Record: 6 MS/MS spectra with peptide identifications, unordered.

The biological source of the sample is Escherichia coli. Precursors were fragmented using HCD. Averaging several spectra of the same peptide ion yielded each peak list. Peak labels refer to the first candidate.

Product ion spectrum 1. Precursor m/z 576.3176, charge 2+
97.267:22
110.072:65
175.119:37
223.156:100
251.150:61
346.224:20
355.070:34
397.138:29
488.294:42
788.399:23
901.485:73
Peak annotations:
175.119,y1
488.294,y4
788.399,y7
901.485,y8
251.150,b2
346.224,b3-H2O
223.156,a2
110.072,imm H
Rank 1: HIIGQDNAKR, probability 0.90
Modified residues: none | Calculated monoisotopic mass: 1150.6207 Da | Bonds covered: 4 of 9

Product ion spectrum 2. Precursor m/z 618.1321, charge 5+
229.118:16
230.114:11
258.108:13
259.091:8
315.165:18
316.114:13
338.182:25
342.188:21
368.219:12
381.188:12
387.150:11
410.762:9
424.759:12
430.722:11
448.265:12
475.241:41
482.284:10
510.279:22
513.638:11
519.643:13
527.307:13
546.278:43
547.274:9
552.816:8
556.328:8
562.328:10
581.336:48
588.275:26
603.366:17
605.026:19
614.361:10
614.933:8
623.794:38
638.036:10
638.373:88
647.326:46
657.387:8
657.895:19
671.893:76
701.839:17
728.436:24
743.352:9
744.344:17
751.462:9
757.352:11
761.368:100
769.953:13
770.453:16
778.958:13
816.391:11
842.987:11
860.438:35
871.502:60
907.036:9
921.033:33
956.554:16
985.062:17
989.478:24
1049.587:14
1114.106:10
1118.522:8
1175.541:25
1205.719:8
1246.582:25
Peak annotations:
338.182,y2
475.241,y3
546.278,y4
647.326,y5
761.368,y6
381.188,y6^2+
860.438,y7
430.722,y7^2+
989.478,y8
1118.522,y9
1175.541,y10
588.275,y10^2+
1246.582,y11
623.794,y11^2+
701.839,y13^2+
816.391,y15^2+
342.188,b3
510.279,b5
638.373,b6
368.219,b7^2+
424.759,b8^2+
1205.719,b11
603.366,b11^2+
671.893,b12^2+
448.265,b12^3+
728.436,b13^2+
778.958,b14^2+
519.643,b14^3+
842.987,b15^2+
562.328,b15^3+
871.502,b16^2+
581.336,b16^3+
921.033,b17^2+
614.361,b17^3+
956.554,b18^2+
638.036,b18^3+
985.062,b19^2+
1049.587,b20^2+
1114.106,b21^2+
315.165,y5-H2O^2+
743.352,y6-H2O
744.344,y6-NH3
757.352,y14-NH3^2+
769.953,b14-H2O^2+
482.284,a5
229.118,int EV
230.114,int TQ
258.108,int AGE
259.091,int EE
316.114,int GEE
387.150,int AGEE
547.274,y4 13C
770.453,b14-H2O^2+ 13C
Rank 1: GQRPAKPLLLMHITQGVAGEEVNTAHYR, probability 0.99
Modified residues: none | Calculated monoisotopic mass: 3085.6244 Da | Bonds covered: 21 of 27

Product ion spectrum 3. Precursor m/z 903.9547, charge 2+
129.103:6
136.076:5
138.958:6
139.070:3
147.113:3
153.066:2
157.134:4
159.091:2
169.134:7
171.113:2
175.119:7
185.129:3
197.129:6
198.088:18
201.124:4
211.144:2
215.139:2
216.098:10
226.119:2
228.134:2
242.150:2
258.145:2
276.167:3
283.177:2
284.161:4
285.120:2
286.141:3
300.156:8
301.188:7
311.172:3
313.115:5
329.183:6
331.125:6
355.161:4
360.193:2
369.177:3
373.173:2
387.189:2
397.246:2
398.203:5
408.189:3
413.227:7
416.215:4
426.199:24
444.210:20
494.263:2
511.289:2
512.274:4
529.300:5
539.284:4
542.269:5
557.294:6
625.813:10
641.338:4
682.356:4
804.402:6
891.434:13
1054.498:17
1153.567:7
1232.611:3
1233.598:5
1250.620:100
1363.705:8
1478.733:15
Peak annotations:
175.119,y1
276.167,y2
413.227,y3
542.269,y4
641.338,y5
804.402,y6
891.434,y7
1054.498,y8
1153.567,y9
1250.620,y10
625.813,y10^2+
1363.705,y11
682.356,y11^2+
1478.733,y12
216.098,b3
329.183,b4
444.210,b5
557.294,b6
1232.611,y10-H2O
1233.598,y10-NH3
198.088,b3-H2O
311.172,b4-H2O
426.199,b5-H2O
539.284,b6-H2O
301.188,a4
416.215,a5
529.300,a6
157.134,int AI-CO
169.134,int PV-CO
185.129,int AI
197.129,int PV
211.144,int LP
300.156,int AID
360.193,int PVY
387.189,int SAID
136.076,imm Y
Rank 1: GSAIDLPVYSYVEHTR, probability 0.99
Modified residues: none | Calculated monoisotopic mass: 1805.8948 Da | Bonds covered: 13 of 15

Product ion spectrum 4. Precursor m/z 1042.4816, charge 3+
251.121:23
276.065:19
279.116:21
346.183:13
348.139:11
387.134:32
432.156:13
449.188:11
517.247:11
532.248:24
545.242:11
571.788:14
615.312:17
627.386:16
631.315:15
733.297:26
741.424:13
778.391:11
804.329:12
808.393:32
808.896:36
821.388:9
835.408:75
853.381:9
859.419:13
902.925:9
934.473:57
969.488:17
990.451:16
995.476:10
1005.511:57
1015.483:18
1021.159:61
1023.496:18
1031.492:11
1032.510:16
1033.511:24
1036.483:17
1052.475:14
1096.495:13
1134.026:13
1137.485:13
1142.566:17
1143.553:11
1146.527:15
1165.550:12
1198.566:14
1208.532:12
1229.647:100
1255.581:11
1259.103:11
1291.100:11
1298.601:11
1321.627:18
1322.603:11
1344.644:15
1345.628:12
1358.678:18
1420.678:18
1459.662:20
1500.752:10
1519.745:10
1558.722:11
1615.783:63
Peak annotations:
346.183,y3
532.248,y5
631.315,y6
778.391,y7
835.408,y8
934.473,y9
1005.511,y10
1142.566,y11
571.788,y11^2+
615.312,y12^2+
1344.644,y13
1459.662,y14
1558.722,y15
853.381,y16^2+
902.925,y17^2+
1052.475,y20^2+
1134.026,y21^2+
1255.581,y23^2+
1291.100,y24^2+
990.451,y27^3+
432.156,b4
545.242,b5
859.419,b8
1137.485,b10
1208.532,b11
1321.627,b12
1420.678,b13
1096.495,b20^2+
821.388,y16-CH4SO^2+
1259.103,y24-CH4SO^2+
1165.550,b22-H2O^2+
517.247,a5
1021.159,precursor-CH4SO^3+
1036.483,precursor-H2O^3+
276.065,int C[Carbamidomethyl]D
1143.553,y11 13C
1345.628,y13 13C
Rank 1: GVC[Carbamidomethyl]DLADKYDALVM[Oxidation]VDDSHAVGFVGENGR, probability 0.99
Modified residues: carbamidomethylation on C3 and oxidation on M14 | Calculated monoisotopic mass: 3124.4230 Da | Bonds covered: 22 of 28

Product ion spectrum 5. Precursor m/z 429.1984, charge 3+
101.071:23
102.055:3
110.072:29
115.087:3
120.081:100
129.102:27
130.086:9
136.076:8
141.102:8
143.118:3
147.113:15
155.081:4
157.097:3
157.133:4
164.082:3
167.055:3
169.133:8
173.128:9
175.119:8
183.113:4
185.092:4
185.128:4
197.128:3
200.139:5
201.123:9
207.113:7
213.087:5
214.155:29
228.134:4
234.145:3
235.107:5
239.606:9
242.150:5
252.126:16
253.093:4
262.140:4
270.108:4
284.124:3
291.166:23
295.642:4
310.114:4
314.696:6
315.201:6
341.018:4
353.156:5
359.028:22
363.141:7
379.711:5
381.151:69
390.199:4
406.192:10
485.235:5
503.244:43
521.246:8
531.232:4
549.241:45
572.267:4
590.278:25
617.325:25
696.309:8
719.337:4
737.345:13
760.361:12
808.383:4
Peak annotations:
147.113,y1
234.145,y2
291.166,y3
406.192,y4
503.244,y5
252.126,y5^2+
590.278,y6
295.642,y6^2+
737.345,y7
808.383,y8
253.093,b2
310.114,b3
381.151,b4
239.606,b5^2+
549.241,b6
696.309,b7
129.102,y1-H2O
130.086,y1-NH3
485.235,y5-H2O
572.267,y6-H2O
719.337,y7-H2O
363.141,b4-H2O
531.232,b6-H2O
353.156,a4
521.246,a6
157.097,int SP-CO
185.092,int SP
207.113,int FS-CO
213.087,int PD
235.107,int FS
270.108,int PDG
110.072,imm H
120.081,imm F
Rank 1: HN[Deamidated]GAPAFSPDGSK, probability 0.99
Modified residues: deamidation on N2 | Calculated monoisotopic mass: 1284.5735 Da | Bonds covered: 11 of 12

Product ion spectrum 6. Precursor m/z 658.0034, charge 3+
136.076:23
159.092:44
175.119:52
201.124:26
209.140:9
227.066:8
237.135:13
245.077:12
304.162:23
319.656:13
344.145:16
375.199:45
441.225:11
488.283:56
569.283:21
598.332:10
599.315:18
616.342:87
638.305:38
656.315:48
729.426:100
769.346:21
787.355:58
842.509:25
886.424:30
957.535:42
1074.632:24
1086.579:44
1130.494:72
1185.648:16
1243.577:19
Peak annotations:
175.119,y1
304.162,y2
375.199,y3
488.283,y4
616.342,y5
729.426,y6
842.509,y7
957.535,y8
1086.579,y9
1185.648,y10
237.135,b2
441.225,b4
569.283,b5
656.315,b6
787.355,b7
886.424,b8
1130.494,b10
1243.577,b11
598.332,y5-H2O
599.315,y5-NH3
638.305,b6-H2O
319.656,b6-H2O^2+
769.346,b7-H2O
209.140,a2
227.066,int ED-H2O
245.077,int ED
344.145,int VED
Rank 1: HVGFQSMVEDILQIAER, probability 0.99
Modified residues: none | Calculated monoisotopic mass: 1970.9884 Da | Bonds covered: 14 of 16